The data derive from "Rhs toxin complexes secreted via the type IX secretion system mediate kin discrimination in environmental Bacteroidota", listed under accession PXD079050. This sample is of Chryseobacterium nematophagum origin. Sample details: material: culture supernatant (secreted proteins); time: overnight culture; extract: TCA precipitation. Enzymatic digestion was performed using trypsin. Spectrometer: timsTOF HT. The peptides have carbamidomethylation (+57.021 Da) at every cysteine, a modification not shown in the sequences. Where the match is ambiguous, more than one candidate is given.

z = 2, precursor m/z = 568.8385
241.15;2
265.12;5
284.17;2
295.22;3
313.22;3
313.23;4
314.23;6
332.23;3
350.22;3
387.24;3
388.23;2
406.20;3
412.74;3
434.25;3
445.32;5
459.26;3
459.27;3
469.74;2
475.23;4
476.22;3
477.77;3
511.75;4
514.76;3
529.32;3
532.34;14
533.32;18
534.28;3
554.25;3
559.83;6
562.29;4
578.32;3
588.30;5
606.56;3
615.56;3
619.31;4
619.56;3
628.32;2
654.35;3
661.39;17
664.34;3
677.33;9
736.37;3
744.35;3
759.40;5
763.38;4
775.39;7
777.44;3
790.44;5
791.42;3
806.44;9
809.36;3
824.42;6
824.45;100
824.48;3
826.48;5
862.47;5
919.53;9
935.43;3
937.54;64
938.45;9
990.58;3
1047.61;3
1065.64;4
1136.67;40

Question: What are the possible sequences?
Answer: AKIYESLGKK
Confidence in the match: 0.99
Also possible: -

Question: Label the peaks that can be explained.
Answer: [(332.23, "y3"), (445.32, "y4"), (532.34, "y5"), (661.39, "y6"), (824.45, "y7"), (937.54, "y8"), (1065.64, "y9"), (533.32, "y9^2"), (313.22, "b3"), (862.47, "b8"), (990.58, "b9"), (806.44, "y7-H2O"), (919.53, "y8-H2O"), (1047.61, "y9-H2O"), (295.22, "b3-H2O"), (459.26, "b4-NH3"), (588.30, "b5-NH3"), (559.83, "precursor-H2O^2"), (1136.67, "precursor"), (406.20, "int(IYE)")]

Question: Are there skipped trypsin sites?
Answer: The sequence shows 2: after K2 and K9.

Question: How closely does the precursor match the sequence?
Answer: By calculation the m/z is 568.8373, which means an error of +2.1 ppm.